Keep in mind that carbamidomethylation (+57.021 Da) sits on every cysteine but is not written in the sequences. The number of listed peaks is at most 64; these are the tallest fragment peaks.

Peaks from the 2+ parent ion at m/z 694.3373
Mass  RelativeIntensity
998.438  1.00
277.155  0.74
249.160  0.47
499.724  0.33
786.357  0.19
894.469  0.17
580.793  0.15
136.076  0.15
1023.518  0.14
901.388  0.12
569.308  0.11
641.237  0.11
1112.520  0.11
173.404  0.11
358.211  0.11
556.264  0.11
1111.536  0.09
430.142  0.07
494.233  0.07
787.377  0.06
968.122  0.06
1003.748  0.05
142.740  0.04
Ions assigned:
998.438  y9
277.155  b2
249.160  a2
499.724  y9^2
786.357  y7
136.076  imm(Y)
901.388  y8
569.308  y5
641.237  PDGCPN internal
358.211  y3
556.264  y10^2
1111.536  y10
430.142  PDGC internal
Hits:
1. YLLPDGCPNPNK (99%)
Mods: only the fixed ones
Calculated mass: 1386.6602 Da
Precursor error: -0.1 ppm
Matched intensity: 79%
Cleavages seen: 6 of 11
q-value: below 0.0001
Precursor neutral mass: 1386.660 Da
Order not fixed by the main ion series: Y1-L2, G6-C7, P8-N9, P10-K12

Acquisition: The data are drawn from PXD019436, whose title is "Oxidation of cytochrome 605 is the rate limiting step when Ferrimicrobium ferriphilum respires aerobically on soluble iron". Organism of origin: Ferrimicrobium acidiphilum DSM 19497. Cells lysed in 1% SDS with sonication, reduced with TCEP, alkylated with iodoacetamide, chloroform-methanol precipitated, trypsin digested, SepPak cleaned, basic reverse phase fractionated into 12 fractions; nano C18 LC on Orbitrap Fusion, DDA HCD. For digestion, trypsin was used. Setup: Orbitrap Fusion, HCD.